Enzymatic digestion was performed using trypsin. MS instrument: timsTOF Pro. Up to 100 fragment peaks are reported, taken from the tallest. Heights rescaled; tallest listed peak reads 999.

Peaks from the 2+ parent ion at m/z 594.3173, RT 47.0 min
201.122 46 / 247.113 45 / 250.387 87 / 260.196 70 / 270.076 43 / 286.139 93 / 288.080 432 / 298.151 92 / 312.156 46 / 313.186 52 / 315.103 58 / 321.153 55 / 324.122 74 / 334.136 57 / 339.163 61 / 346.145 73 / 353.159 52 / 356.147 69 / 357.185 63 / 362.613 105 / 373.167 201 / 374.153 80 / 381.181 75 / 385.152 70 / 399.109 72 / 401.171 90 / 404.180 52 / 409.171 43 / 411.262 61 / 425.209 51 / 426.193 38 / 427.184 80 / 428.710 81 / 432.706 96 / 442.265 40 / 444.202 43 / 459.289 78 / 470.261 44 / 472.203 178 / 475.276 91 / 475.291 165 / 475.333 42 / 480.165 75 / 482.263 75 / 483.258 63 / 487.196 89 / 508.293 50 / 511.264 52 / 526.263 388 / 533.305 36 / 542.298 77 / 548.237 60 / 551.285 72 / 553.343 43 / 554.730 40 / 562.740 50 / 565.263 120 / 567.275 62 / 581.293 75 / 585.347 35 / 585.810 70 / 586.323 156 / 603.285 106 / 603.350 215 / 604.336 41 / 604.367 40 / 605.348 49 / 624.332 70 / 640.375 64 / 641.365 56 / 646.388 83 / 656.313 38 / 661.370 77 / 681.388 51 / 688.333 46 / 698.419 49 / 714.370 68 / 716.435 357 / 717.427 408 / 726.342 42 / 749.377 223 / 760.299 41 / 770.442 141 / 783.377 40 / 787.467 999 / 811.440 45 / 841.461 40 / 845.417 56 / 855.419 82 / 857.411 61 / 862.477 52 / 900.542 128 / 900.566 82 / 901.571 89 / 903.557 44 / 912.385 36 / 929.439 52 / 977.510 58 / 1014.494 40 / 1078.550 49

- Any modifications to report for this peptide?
  No, none.

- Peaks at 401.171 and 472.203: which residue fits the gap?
  Between the peaks lies a gap of 71.032, matching alanine (A), for which the residue mass is 71.037.

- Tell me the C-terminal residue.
  K (lysine).

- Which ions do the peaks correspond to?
  260.196 -> y2; 475.291 -> y4; 603.350 -> y5; 716.435 -> y6; 787.467 -> y7; 900.542 -> y8; 508.293 -> y9++; 288.080 -> b3; 401.171 -> b4; 472.203 -> b5; 585.347 -> y5-H2O; 586.323 -> y5-NH3; 698.419 -> y6-H2O; 770.442 -> y7-NH3; 442.265 -> y8-NH3++; 270.076 -> b3-H2O; 567.275 -> b6-H2O; 585.810 -> p-NH3++; 286.139 -> internal-GDL; 313.186 -> internal-ALQ

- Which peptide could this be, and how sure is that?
  DGDLALQTNLK
Conf.: 99%

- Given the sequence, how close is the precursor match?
  Computed m/z 594.3170, giving +0.6 ppm error.